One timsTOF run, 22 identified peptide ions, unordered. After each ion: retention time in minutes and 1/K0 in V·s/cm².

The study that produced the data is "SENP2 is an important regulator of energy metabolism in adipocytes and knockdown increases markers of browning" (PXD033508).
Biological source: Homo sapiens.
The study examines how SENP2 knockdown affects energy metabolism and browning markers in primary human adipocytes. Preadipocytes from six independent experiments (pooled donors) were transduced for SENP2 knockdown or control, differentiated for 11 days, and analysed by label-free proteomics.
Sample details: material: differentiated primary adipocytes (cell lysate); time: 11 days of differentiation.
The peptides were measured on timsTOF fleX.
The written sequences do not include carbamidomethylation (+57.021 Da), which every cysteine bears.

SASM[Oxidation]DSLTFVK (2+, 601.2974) RT 23.5 min; 1/K0 = 0.897
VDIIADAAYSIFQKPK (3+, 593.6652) RT 63.7 min; 1/K0 = 0.878
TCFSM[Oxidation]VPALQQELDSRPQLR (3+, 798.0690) RT 44.5 min; 1/K0 = 0.931
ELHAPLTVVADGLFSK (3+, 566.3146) RT 57.9 min; 1/K0 = 0.861
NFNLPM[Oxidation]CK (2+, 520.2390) RT 20.4 min; 1/K0 = 0.817
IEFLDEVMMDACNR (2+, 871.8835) RT 67.3 min; 1/K0 = 1.060
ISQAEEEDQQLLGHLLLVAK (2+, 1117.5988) RT 70.4 min; 1/K0 = 1.354
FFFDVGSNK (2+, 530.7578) RT 44.8 min; 1/K0 = 0.842
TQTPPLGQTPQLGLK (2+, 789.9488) RT 32.4 min; 1/K0 = 1.035
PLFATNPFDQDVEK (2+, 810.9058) RT 49.9 min; 1/K0 = 1.042
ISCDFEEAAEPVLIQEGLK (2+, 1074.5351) RT 56.8 min; 1/K0 = 1.192
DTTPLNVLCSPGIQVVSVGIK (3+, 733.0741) RT 67.4 min; 1/K0 = 0.945
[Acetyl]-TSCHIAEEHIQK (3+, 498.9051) RT 7.6 min; 1/K0 = 0.767
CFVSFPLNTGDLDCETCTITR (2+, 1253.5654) RT 60.3 min; 1/K0 = 1.269
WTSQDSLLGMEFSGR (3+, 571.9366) RT 54.7 min; 1/K0 = 0.841
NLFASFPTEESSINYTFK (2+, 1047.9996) RT 63.5 min; 1/K0 = 1.159
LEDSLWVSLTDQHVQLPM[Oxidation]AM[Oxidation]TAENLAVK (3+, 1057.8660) RT 65.5 min; 1/K0 = 1.072
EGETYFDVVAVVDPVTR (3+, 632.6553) RT 66.3 min; 1/K0 = 0.871
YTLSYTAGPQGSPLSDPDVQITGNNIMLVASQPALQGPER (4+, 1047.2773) RT 71.8 min; 1/K0 = 1.124
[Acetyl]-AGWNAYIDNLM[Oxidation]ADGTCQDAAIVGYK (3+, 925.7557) RT 75.6 min; 1/K0 = 1.062
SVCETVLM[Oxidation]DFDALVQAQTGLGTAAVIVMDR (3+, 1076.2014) RT 81.1 min; 1/K0 = 1.095
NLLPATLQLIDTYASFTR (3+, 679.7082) RT 80.3 min; 1/K0 = 0.916